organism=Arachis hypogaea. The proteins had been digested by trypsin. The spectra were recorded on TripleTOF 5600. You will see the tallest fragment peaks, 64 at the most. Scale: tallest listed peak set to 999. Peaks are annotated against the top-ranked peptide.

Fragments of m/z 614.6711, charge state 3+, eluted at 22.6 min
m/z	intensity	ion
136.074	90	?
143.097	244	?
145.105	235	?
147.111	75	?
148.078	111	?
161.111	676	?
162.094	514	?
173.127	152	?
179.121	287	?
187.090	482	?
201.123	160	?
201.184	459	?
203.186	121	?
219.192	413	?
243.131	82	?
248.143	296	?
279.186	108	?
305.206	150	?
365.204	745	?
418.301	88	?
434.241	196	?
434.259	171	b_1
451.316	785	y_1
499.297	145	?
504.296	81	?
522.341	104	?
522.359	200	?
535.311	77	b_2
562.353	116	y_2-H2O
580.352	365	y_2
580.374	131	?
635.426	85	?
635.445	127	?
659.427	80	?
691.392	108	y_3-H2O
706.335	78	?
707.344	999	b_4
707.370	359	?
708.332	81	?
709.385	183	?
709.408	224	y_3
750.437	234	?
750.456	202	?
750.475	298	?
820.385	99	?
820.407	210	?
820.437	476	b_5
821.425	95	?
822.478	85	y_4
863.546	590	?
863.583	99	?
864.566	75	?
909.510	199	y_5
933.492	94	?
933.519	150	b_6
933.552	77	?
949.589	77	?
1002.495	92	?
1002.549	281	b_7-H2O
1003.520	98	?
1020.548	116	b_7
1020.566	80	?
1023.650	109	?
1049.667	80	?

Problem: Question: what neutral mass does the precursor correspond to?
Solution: The expression (m/z − 1.00728) × 3 evaluates to 1840.991 Da.

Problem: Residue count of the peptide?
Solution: Residue count: 11.

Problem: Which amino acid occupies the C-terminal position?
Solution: That is lysine (K).

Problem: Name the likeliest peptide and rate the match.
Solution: [iTRAQ8plex]-ETGDILSLEEK[iTRAQ8plex]
Est. probability: 99%

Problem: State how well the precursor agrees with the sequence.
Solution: Calculated m/z: 614.6821; error: -17.8 ppm.